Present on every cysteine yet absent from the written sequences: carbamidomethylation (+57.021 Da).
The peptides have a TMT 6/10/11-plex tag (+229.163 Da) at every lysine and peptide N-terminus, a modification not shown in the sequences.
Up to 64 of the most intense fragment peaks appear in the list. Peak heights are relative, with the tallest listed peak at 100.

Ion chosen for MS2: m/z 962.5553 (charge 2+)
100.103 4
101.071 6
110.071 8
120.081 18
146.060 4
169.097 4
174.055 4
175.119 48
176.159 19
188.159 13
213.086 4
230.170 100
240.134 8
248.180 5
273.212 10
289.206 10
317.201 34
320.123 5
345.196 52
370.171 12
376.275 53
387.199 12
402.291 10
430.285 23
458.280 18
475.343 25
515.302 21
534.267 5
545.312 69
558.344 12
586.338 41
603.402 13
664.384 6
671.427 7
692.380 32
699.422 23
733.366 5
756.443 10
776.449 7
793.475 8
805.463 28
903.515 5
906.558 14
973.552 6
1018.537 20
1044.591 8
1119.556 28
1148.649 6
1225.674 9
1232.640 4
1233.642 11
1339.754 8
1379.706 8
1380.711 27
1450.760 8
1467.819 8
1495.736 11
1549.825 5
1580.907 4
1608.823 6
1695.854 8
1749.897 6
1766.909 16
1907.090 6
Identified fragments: 101.07 -> Q immonium | 120.08 -> F immonium | 230.17 -> cleaved tag | 317.20 -> a1 | 320.12 -> GFD internal | 345.20 -> b1 | 376.28 -> y1 | 430.29 -> a2 | 458.28 -> b2 | 475.34 -> y2 | 515.30 -> b3 | 558.34 -> a4 | 586.34 -> b4 | 603.40 -> y3 | 671.43 -> a5 | 699.42 -> b5 | 756.44 -> b6 | 776.45 -> y4-NH3 | 793.48 -> y4 | 903.52 -> b7 | 906.56 -> y5 | 1018.54 -> b8 | 1225.67 -> y8
Hits:
  DIGAIGFDLW(+3.99)QVK (fairly high, 90%)
Theoretical neutral mass: 1923.0871 Da | Bond coverage: 12 of 12 | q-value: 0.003 | Protein: Calreticulin (NEMVEDRAFT_v1g61368, A7RK57) | Organism: Nematostella vectensis | Neutral mass: 1923.096 Da | Order taken from the database: none

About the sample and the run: The specimen is from Nematostella vectensis. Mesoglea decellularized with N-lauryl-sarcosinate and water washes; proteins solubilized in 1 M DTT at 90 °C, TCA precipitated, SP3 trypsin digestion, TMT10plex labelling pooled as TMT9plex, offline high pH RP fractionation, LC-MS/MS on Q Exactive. The sample: material: decellularized mesoglea (extracellular matrix). Digested with trypsin. Data acquired on Q Exactive.